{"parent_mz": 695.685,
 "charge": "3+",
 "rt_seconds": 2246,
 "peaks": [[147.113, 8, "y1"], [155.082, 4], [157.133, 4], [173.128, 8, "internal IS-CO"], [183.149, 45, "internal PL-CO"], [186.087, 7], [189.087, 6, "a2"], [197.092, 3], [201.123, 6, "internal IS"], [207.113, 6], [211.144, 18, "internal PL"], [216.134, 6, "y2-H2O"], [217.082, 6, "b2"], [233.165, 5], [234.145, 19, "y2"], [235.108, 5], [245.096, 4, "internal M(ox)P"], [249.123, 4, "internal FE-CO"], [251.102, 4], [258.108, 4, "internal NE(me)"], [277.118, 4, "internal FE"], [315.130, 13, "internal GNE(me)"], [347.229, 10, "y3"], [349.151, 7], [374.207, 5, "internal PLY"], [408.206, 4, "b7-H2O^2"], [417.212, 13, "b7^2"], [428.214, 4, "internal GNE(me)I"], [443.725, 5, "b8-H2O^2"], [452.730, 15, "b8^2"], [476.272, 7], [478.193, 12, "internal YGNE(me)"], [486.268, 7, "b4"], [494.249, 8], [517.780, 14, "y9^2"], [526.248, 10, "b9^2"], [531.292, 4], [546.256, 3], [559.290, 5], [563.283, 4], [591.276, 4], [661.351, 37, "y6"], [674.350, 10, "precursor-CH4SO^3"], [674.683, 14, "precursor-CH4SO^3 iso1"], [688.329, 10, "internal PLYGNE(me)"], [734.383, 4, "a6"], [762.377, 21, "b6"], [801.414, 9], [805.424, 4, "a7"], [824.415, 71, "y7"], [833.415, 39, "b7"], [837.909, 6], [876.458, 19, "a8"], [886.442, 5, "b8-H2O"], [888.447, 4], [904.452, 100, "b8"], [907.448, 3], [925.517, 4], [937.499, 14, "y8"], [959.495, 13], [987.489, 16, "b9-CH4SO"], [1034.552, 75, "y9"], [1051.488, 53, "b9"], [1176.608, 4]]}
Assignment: DTLRFEAAM(ox)PLYGNE(me)ISK (tentative)
Observed mass: 2084.033 Da

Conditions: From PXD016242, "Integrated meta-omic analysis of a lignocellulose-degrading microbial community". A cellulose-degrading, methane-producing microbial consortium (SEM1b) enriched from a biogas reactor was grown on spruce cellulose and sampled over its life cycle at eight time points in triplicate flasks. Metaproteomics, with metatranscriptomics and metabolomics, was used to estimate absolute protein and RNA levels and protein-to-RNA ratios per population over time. Recorded for this sample: organism: SEM1b microbial consortium (Ruminiclostridium thermocellum, Coprothermobacter proteolyticus, Methanothermobacter thermautotrophicus and others); material: cells from culture; medium: spruce cellulose medium; time: 23 h. Proteins were cut into peptides with trypsin. Instrument: Q Exactive (fragmentation by HCD).